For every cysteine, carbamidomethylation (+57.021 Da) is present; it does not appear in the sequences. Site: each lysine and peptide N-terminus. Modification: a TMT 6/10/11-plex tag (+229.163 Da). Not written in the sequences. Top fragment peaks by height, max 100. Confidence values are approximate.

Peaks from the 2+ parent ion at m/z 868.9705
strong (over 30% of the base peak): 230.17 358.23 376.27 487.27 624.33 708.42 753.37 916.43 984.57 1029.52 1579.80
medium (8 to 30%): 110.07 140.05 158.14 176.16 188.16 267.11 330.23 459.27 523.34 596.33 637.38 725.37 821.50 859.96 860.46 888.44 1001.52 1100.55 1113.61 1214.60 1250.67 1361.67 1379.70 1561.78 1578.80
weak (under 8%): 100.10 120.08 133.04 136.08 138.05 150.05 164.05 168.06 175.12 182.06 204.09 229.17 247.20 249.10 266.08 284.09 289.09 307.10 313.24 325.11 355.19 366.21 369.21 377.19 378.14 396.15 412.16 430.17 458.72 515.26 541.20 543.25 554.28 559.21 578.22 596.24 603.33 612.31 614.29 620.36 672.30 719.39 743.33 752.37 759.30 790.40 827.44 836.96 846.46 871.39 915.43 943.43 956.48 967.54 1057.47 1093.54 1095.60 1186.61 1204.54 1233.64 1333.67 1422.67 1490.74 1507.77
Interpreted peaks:
y1 +K	376.27
y2 +F	523.34
y3 +N	637.38
y4 +A	708.42
y5 +I	821.50
y6 +Y	984.57
y7 +E	1113.61
y8 +H	1250.67
y9 +E	1379.70
b1 +Q	358.23
b2 +E	487.27
b3 +H	624.33
b4 +E	753.37
b5 +Y	916.43
b5^2	458.72
b6 +I	1029.52
b6^2	515.26
b7 +A	1100.55
b8 +N	1214.60
b9 +F	1361.67
y3-17	620.36
y6-17	967.54
y7-18	1095.60
y8-17	1233.64
a1	330.23
a2	459.27
a3	596.33
a4	725.37
a5	888.44
a6	1001.52
a9	1333.67
p-18^2	859.96
p-17^2	860.46
int EH-18	249.10
int EH	267.11
int EHE-18	378.14
int EHE	396.15
int HEY-18	412.16
int HEY	430.17
int HEYI	543.25
int EHEY	559.21
Imm-H	110.07
Imm-F	120.08
Imm-Y	136.08
tag ion	230.17
Top candidate: QEHEYIANFK
Reliability: firm
Monoisotopic mass: 1735.9299 Da | Share of listed intensity explained: 72% | Backbone bonds with an ion: 9 of 9 | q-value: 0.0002 | Protein match: Microtubule-associated protein RP/EB family member 1 (NEMVEDRAFT_v1g196354, A7RFB4) | Position in protein: 67-76 | Observed mass: 1735.926 Da | Stretches of unproven order: none

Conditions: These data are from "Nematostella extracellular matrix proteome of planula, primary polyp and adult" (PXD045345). Biological source: Nematostella vectensis. The sample: material: decellularized mesoglea (extracellular matrix). The enzyme used for digestion was trypsin. MS used: Q Exactive.